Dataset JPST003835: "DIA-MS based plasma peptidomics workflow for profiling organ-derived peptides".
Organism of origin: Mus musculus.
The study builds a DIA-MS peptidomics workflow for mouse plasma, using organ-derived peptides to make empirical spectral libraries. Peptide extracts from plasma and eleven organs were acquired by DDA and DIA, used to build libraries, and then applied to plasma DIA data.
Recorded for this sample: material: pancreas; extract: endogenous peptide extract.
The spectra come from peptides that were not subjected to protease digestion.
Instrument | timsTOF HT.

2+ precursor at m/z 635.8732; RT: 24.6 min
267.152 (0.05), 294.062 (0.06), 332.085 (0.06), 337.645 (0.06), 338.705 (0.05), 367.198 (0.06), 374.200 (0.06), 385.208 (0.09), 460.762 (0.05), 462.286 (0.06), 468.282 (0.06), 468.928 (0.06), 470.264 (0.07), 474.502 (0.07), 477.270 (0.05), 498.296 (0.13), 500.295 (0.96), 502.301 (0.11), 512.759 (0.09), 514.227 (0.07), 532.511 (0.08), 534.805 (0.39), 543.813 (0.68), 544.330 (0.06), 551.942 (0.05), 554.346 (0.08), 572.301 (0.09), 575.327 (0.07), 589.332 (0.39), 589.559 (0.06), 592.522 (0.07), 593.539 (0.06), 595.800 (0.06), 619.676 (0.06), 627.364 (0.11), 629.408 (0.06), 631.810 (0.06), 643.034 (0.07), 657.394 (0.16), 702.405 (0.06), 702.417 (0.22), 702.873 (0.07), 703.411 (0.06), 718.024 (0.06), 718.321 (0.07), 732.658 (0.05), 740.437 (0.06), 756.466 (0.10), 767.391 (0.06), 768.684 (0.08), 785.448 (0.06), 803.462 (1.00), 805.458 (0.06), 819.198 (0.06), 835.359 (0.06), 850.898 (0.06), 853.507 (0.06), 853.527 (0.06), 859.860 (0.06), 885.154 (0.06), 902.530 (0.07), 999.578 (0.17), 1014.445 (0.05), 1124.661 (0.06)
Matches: {"LASPVTLSKNIQ": "high"}
PTMs: none
Formula: C56H99N15O18
Matched intensity: 60%
Cleavages seen: 9 of 11
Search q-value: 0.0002
Peak annotations:
374.200	y3
385.208	SPVT internal
468.282	b5
498.296	PVTLS internal
500.295	y9++
502.301	y4
534.805	y10-H2O++
543.813	y10++
572.301	y5-NH3
589.332	y5
627.364	precursor-NH3++
702.417	y6
785.448	y7-H2O
803.462	y7
902.530	y8
999.578	y9
1124.661	b11